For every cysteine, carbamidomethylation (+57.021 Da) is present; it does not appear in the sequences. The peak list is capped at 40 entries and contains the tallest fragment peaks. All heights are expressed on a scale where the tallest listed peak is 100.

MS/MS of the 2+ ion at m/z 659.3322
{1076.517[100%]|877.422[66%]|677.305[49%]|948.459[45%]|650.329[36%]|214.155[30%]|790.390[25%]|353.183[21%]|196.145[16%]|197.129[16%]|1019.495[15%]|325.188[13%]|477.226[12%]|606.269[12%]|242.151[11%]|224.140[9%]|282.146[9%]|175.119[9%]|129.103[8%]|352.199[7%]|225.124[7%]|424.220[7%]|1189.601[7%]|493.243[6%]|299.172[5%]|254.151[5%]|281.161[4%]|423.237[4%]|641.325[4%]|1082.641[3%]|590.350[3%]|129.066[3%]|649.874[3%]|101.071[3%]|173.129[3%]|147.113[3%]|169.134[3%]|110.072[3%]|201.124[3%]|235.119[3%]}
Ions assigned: -
Candidate: no peptide assigned

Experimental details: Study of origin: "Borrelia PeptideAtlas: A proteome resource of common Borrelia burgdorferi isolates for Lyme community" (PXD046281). Species sampled: Borreliella burgdorferi. Experimental condition: run type: fraction series; strain: B31-5A4; extract: total proteome, high pH reversed-phase fractionation; fraction: fraction 13.